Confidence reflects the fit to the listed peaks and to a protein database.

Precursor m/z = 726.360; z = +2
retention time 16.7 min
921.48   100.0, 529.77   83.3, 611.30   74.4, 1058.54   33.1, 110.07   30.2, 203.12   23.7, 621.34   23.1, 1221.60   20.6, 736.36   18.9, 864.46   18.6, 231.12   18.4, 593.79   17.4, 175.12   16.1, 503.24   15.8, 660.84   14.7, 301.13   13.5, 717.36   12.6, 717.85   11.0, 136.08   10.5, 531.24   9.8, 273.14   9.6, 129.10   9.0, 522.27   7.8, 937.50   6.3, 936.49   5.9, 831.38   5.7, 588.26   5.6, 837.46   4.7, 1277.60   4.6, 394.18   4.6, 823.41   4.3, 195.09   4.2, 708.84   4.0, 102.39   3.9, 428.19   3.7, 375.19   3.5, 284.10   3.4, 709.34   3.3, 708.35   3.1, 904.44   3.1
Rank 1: MVYHGKDVFAER
Reliability: confident
Alternative assignments: none in contention
Modifications: none; Calculated mass: 1450.7027 Da; Backbone bonds with an ion: 9 of 11; Protein match: PUA domain containing protein (Amuc_1818, B2UN25); Organism: Akkermansia muciniphila
Interpreted peaks: 110.07 imm(H), 136.08 imm(Y), 175.12 y1+, 195.09 internal-HG, 203.12 a2+, 231.12 b2+, 273.14 internal-YH-CO, 301.13 internal-YH, 394.18 b3+, 503.24 a4+, 522.27 y4+, 529.77 y9++, 531.24 b4+, 588.26 b5+, 611.30 y10++, 621.34 y5+, 660.84 y11++, 717.36 p-H2O++, 717.85 p-NH3++, 736.36 y6+, 831.38 b7+, 864.46 y7+, 921.48 y8+, 1058.54 y9+, 1221.60 y10+, 1277.60 b11+

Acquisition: This one is from Akkermansia muciniphila ATCC BAA-835. The sample: strain: MucT (ATCC BAA-835); material: cells; medium: basal medium; treatment: vehicle control; time: 12 h. Digested with trypsin. The peptide ions were fragmented by HCD; the mass spectrometer was Orbitrap Exploris 480.